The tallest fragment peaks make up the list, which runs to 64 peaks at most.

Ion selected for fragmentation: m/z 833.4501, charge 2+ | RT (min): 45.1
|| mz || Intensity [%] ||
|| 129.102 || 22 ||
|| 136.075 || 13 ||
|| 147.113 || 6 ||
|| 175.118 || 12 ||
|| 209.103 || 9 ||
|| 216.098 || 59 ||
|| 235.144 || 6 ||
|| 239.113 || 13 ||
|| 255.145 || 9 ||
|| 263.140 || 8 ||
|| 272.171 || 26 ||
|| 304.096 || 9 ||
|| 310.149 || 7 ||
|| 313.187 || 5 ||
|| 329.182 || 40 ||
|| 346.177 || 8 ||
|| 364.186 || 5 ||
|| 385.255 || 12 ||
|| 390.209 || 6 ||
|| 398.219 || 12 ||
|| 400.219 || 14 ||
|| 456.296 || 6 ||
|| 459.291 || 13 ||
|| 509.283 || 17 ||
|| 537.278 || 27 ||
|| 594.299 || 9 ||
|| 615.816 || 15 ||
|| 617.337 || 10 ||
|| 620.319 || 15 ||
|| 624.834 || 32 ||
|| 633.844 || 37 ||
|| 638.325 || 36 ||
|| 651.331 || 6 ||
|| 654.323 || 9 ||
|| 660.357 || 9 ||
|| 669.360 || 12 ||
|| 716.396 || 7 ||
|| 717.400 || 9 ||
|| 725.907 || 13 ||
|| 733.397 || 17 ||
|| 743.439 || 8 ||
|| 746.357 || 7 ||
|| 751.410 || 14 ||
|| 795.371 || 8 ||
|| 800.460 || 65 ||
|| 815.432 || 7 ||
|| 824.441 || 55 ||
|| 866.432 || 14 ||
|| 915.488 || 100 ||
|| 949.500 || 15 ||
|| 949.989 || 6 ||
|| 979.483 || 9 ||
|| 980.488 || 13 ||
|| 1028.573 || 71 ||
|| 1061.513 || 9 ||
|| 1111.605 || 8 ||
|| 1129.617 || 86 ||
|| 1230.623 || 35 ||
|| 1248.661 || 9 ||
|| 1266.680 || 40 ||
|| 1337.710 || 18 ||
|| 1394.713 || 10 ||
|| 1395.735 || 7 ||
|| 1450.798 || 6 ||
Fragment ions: 175.118 y1, 272.171 y2, 385.255 y3, 456.296 y4, 743.439 y7, 800.460 y8, 915.488 y9, 1028.573 y10, 1129.617 y11, 1266.680 y12, 633.844 y12^2+, 1337.710 y13, 669.360 y13^2+, 1450.798 y14, 725.907 y14^2+, 216.098 b2, 329.182 b3, 400.219 b4, 537.278 b5, 638.325 b6, 751.410 b7, 866.432 b8, 1394.713 b14, 255.145 y2-NH3, 1111.605 y11-H2O, 1248.661 y12-H2O, 624.834 y12-H2O^2+, 660.357 y13-H2O^2+, 620.319 b6-H2O, 733.397 b7-H2O, 509.283 a5, 824.441 p-H2O^2+, 209.103 internal-AH, 239.113 internal-HT, 310.149 internal-AHT, 313.187 internal-QLA
Hits: {"SQLAHTLN(deam)GSSLALPR": "99%"}
Modifications: deamidation on N8; Formula: C71H120N22O24; Share of listed intensity explained: 76%; Neutral mass: 1664.886 Da

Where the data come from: Species of origin: Maribacter sp. MAR_2009_72. Sample conditions: strain: MAR_2009_72 (DSM 29384); material: cells; medium: HaHa_100V with 0.3 g/L casamino acids; treatment: galactose; dose: 2 g/L; time: harvest at OD600 0.25. Digest: trypsin. Measured on Q Exactive HF (HCD).